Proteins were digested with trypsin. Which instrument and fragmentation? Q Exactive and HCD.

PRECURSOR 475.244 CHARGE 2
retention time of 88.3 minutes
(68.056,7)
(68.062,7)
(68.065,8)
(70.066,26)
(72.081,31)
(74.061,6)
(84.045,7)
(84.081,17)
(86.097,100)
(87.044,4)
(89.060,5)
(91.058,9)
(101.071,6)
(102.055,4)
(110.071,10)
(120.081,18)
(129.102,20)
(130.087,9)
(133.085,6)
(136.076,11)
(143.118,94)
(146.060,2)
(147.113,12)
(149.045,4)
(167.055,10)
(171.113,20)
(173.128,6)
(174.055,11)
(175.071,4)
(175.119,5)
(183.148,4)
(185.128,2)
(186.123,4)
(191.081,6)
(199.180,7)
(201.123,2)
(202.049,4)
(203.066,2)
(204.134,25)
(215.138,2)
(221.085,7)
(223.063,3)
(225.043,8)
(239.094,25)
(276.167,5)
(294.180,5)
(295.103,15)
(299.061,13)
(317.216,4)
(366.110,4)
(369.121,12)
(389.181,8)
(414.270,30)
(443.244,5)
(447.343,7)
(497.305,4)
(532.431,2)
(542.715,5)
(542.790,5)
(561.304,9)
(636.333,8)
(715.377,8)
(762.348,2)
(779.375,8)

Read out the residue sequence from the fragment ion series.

With m/z 475.244 and charge 2+, the precursor has a neutral mass of 948.473 Da.

y series, C-terminal end first, starting from the mass of water plus a proton (19.018):
y1 147.113: +128.095 = K
y2 204.134: +57.021 = G
y3 317.216: +113.082 = L/I
y4 414.270: +97.054 = P
y5 561.304: +147.034 = M(+15.99)
y 779.375: +218.071 = a gap (could be A + M(+15.99), or M + S, in either order)
From the end of the y ladder to the whole peptide (MH+): 170.11 = a gap (could be A + V, or G + L/I, in either order)

Reading the b ions from the N-terminus, with a proton (1.007) as the start:
b2 171.113: +170.106 = a gap (could be A + V, or G + L/I, in either order)
b 389.181: +218.068 = a gap (could be A + M(+15.99), or M + S, in either order)

What the steps support is <170.106><218.068>M[Oxidation]PLGK; they leave the rest open. L = Leu or Ile.

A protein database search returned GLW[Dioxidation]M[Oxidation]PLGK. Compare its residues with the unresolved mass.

The gap of 170.106 is GL, calculated 170.106.
The gap of 218.068 is W[Dioxidation], calculated 218.069.
Total: 948.474 Da calculated, 948.473 Da from the precursor.

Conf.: high
Interpreted peaks: 147.113 (y1), 204.134 (y2), 317.216 (y3), 414.270 (y4), 561.304 (y5), 779.375 (y6), 171.113 (b2), 389.181 (b3), 129.102 (y1-H2O), 130.087 (y1-NH3), 186.123 (y2-H2O), 497.305 (y5-CH4SO), 715.377 (y6-CH4SO), 762.348 (y6-NH3), 143.118 (a2), 443.244 (precursor-CH4SO^2), 366.110 (internal W[Dioxidation]M[Oxidation]), 70.066 (immonium P), 84.081 (immonium K-NH3), 86.097 (immonium L/I)